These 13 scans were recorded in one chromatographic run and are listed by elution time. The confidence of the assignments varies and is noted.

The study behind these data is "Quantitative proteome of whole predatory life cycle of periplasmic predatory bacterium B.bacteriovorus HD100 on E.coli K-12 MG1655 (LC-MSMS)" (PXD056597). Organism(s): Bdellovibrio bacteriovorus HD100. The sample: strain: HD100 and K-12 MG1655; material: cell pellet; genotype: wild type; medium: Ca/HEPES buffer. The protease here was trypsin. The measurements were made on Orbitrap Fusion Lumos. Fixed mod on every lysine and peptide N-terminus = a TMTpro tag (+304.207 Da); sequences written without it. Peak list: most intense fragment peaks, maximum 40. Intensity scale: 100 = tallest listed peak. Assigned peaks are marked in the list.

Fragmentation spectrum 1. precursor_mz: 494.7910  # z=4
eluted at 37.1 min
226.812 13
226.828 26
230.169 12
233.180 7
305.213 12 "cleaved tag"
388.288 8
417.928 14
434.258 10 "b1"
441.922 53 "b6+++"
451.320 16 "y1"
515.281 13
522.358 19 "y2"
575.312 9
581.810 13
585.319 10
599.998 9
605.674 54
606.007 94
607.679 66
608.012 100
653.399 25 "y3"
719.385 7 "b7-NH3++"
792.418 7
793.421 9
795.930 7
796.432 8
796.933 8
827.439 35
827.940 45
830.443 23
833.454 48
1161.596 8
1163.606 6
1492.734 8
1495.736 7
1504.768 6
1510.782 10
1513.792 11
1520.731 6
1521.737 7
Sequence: ERGEKDMAK
Conf.: very high, 98%
Precursor mass error: +0.3 ppm | Protein's organism: Bdellovibrio bacteriovorus | Measured neutral mass: 1975.135 Da

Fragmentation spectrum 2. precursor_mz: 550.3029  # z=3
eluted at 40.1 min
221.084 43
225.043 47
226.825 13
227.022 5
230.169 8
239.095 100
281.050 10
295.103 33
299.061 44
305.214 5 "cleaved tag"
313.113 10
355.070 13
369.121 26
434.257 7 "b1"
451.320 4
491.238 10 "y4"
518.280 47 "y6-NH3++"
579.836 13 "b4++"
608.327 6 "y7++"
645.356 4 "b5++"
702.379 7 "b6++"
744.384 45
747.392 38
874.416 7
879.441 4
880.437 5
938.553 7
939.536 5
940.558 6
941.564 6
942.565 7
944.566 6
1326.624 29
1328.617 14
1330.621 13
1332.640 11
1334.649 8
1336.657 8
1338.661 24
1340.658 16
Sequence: EYKEMNAR
Conf.: high, 90%
Precursor mass error: -1.9 ppm | Protein's organism: Bdellovibrio bacteriovorus | Measured neutral mass: 1647.887 Da

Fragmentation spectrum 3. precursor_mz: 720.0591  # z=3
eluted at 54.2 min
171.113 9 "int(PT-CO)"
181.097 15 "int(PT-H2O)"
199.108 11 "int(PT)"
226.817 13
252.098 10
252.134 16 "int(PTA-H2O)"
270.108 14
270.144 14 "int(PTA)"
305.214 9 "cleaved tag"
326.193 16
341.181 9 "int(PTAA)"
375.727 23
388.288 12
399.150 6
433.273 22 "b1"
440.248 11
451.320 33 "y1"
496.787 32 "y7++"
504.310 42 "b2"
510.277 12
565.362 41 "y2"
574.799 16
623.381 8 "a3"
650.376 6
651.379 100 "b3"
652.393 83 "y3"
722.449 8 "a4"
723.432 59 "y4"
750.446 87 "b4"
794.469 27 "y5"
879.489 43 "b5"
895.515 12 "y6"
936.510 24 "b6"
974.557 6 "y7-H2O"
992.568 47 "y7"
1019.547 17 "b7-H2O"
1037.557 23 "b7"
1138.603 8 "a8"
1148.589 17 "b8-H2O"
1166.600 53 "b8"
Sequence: QAFVEGTEPTAASNK
Conf.: very high, 99%
Precursor mass error: -0.4 ppm | Protein's organism: Bdellovibrio bacteriovorus | Measured neutral mass: 2157.155 Da

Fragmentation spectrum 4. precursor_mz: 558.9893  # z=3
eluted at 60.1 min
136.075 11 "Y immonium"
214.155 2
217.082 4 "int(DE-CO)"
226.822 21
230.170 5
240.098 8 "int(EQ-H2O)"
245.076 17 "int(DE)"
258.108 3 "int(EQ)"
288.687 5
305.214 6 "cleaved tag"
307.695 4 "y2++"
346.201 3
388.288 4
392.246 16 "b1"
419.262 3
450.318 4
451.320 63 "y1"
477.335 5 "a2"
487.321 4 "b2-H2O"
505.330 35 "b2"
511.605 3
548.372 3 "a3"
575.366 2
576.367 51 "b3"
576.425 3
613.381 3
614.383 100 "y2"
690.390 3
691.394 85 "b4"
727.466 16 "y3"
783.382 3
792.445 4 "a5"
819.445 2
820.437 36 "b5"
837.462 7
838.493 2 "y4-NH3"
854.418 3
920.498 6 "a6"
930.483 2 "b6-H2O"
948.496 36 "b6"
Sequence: SLADEQIYK
Conf.: very high, 99%
Precursor mass error: -1.5 ppm | Protein's organism: Bdellovibrio bacteriovorus | Measured neutral mass: 1673.946 Da

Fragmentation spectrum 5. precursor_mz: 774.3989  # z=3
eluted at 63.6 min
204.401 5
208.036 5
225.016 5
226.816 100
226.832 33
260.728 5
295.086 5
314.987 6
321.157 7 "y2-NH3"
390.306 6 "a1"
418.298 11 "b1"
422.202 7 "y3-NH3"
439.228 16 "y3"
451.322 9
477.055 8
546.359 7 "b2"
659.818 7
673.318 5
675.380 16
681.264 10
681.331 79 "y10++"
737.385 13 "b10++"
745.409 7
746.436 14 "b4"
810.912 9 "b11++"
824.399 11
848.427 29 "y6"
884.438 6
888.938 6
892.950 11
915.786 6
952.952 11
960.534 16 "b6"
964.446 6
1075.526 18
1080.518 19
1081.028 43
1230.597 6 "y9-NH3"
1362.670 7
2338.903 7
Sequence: IQEAVDNRQDFYVTYR
Conf.: high, 90%
Precursor mass error: -1.0 ppm | Protein's organism: Bdellovibrio bacteriovorus | Measured neutral mass: 2320.175 Da

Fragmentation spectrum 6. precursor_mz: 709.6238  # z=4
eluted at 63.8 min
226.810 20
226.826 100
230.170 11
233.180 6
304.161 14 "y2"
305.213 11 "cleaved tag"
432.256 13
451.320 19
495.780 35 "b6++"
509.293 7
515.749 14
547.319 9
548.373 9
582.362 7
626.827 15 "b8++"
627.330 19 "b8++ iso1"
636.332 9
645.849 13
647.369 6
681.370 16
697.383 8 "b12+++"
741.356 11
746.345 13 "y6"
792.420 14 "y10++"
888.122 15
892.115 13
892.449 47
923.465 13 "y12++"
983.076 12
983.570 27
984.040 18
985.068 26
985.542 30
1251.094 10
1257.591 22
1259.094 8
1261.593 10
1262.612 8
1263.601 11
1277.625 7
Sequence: VVSREDFDKYLEQGQEER
Conf.: low, 60%
Measured neutral mass: 2834.466 Da

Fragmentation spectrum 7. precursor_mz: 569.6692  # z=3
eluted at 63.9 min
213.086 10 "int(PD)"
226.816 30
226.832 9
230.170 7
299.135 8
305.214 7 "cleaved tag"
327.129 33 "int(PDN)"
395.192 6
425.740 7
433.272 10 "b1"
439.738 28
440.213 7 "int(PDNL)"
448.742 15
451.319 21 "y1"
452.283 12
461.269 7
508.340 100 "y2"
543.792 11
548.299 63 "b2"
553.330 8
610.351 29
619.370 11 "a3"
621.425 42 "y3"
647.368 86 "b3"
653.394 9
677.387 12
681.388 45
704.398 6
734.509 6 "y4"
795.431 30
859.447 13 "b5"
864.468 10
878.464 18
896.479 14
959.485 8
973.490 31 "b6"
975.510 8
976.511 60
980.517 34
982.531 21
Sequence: QDVPDNLIGK
Conf.: very high, 99%
Precursor mass error: -0.1 ppm | Protein's organism: Bdellovibrio bacteriovorus | Measured neutral mass: 1705.986 Da

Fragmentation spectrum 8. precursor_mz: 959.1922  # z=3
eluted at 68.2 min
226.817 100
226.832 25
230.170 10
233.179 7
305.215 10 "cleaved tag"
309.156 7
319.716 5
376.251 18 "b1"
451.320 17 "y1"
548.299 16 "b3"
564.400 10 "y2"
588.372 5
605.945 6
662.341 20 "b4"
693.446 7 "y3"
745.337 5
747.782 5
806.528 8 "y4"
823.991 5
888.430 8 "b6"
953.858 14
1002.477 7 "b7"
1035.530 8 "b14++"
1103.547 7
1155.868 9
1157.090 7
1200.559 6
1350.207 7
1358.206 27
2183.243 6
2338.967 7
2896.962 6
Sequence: AGDNPENTNASFKDLEIK
Conf.: very high, 99%
Precursor mass error: +0.1 ppm | Protein's organism: Bdellovibrio bacteriovorus | Measured neutral mass: 2874.555 Da

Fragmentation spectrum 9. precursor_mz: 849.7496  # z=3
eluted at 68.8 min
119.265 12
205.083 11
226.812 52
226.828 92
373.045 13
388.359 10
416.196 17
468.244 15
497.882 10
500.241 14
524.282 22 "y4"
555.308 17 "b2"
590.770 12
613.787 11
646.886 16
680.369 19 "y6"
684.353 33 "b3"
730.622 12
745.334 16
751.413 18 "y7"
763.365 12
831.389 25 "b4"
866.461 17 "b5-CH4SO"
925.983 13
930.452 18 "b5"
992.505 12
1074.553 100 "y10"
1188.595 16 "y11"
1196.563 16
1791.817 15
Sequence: SYEM[+15.9949]VSLDNNPEPAGVFTTR
Conf.: high, 90%
Precursor mass error: -0.5 ppm | Protein's organism: Bdellovibrio bacteriovorus | Measured neutral mass: 2546.227 Da

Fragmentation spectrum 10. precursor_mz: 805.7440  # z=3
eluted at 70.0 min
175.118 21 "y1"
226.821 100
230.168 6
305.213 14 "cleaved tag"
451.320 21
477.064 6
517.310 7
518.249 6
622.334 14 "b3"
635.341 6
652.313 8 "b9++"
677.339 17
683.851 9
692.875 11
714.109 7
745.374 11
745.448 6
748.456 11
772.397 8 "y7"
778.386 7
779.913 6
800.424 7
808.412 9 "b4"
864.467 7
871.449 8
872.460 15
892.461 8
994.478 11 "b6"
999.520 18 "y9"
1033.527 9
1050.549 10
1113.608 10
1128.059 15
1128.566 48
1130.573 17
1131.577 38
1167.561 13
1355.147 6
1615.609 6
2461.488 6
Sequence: TTDWADATHIQVSINPADR
Conf.: high, 90%
Precursor mass error: -2.0 ppm | Protein's organism: Bdellovibrio bacteriovorus | Measured neutral mass: 2414.210 Da

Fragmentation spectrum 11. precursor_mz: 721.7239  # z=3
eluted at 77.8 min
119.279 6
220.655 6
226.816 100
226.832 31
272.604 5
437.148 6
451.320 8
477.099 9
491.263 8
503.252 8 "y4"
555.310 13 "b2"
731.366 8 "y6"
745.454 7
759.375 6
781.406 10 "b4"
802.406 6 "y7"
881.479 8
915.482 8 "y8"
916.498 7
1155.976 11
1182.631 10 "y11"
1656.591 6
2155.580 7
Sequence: SYPEVTPAVLAVEAEQR
Conf.: high, 90%
Precursor mass error: -2.1 ppm | Protein's organism: Bdellovibrio bacteriovorus | Measured neutral mass: 2162.150 Da

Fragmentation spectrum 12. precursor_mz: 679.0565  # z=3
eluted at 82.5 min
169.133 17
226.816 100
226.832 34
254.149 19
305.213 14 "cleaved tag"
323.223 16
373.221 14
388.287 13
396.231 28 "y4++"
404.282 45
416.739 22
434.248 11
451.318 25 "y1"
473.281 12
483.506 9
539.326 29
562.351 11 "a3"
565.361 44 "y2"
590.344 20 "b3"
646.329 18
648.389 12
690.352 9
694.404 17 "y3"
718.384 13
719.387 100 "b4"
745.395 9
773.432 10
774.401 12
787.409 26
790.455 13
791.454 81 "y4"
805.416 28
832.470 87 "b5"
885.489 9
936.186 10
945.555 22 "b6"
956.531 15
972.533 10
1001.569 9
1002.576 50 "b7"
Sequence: DGIELLGLEPENK
Conf.: very high, 99%
Precursor mass error: -0.9 ppm | Protein's organism: Bdellovibrio bacteriovorus | Measured neutral mass: 2034.148 Da

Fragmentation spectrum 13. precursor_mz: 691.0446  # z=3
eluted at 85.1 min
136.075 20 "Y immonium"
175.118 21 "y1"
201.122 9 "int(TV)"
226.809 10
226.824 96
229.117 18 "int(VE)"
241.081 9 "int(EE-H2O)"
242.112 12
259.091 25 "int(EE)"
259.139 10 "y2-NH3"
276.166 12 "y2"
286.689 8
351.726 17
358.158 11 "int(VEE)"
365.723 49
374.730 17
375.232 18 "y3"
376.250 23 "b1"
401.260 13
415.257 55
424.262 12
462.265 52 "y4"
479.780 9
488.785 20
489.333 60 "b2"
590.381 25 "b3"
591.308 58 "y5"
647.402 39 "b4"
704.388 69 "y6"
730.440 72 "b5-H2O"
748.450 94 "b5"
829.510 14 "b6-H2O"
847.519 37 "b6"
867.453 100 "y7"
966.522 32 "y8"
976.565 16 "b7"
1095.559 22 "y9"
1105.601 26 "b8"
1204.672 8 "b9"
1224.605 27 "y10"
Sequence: AITGTVEEVYLESVTR
Conf.: very high, 99%
Precursor mass error: -2.4 ppm | Protein's organism: Bdellovibrio bacteriovorus | Measured neutral mass: 2070.112 Da